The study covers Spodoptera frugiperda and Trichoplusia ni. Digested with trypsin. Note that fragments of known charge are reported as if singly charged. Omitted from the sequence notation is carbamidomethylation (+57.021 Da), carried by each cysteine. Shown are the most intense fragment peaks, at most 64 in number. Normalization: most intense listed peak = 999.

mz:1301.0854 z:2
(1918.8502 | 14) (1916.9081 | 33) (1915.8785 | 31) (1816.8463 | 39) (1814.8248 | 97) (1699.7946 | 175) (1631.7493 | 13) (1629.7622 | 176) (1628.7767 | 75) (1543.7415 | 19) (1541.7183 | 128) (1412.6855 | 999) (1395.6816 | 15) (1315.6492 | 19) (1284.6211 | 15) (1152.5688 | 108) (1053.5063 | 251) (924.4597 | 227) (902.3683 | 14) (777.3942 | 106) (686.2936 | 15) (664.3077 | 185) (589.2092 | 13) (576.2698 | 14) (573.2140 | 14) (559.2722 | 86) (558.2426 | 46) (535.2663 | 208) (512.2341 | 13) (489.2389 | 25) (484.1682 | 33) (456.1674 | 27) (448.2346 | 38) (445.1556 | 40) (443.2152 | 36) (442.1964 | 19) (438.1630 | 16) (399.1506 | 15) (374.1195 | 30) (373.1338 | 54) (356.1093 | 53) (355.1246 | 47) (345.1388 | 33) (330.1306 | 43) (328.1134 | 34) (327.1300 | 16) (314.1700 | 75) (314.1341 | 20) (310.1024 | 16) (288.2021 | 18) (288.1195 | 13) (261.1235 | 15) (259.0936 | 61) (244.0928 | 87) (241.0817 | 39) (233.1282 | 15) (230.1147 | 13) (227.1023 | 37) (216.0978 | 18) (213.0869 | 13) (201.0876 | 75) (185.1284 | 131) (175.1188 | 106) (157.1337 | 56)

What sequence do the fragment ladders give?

The precursor's neutral mass is 2600.156 Da, given m/z 1301.0854 and charge 2+.

Starting from water plus a proton (19.018), the y series reads from the C-terminus:
y1 175.1188: +156.1010 = R
y2 288.2021: +113.0833 = L/I
y3 448.2346: +160.0325 = C(+57.02)
y4 535.2663: +87.0317 = S
y5 664.3077: +129.0414 = E
y6 777.3942: +113.0865 = L/I
y7 924.4597: +147.0655 = F
y8 1053.5063: +129.0466 = E
y9 1152.5688: +99.0625 = V
y10 1315.6492: +163.0804 = Y
y11 1412.6855: +97.0363 = P
y12 1541.7183: +129.0328 = E
y14 1699.7946: +158.0763 = a mass that would fit A + S, or G + T
y15 1814.8248: +115.0302 = D
y16 1915.8785: +101.0537 = T
Interval from the last y ion to the full peptide (MH+): 685.29 = a stretch that the mass alone does not identify

Stepping through the b ions from the N-terminus, beginning from a proton (1.007):
b2 185.1284: +184.1211 = a mass that would fit A + L/I
b3 314.1700: +129.0416 = E
b4 443.2152: +129.0452 = E
b5 558.2426: +115.0274 = D
b6 686.2936: +128.0510 = Q
b8 902.3683: +216.0747 = a mass that would fit D + T, or E + S

Sequence with mass gaps: [184.1211 Da]EEDQTD[158.0763 Da]EPYVEFLESCLR. Each L may be isoleucine.

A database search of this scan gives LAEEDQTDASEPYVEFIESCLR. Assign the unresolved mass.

184.1211 = LA (calculated 184.121)
158.0763 = AS (calculated 158.069)
The whole peptide comes to 2600.159 Da, against 2600.156 measured.

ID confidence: almost certain, 99%
Marked peaks:
ion	m/z
a2	157.1337
y1	175.1188
b2	185.1284
internal-AE	201.0876
internal-DQ-CO	216.0978
internal-EP	227.1023
internal-QT	230.1147
internal-PY-CO	233.1282
internal-EE-H2O	241.0817
internal-DQ	244.0928
internal-EE	259.0936
internal-PY	261.1235
internal-TDA	288.1195
y2	288.2021
internal-SEP	314.1341
b3	314.1700
internal-DQT-H2O	327.1300
internal-AEE	330.1306
internal-DQT	345.1388
internal-EDQ-H2O	355.1246
internal-EED-H2O	356.1093
internal-EDQ	373.1338
internal-EED	374.1195
b4	443.2152
internal-AEED	445.1556
y3	448.2346
y4	535.2663
b5	558.2426
y5	664.3077
b6	686.2936
y6	777.3942
b8	902.3683
y7	924.4597
y8	1053.5063
y9	1152.5688
y10	1315.6492
y11-NH3	1395.6816
y11	1412.6855
y12	1541.7183
y13	1628.7767
y14	1699.7946
y15	1814.8248
y16	1915.8785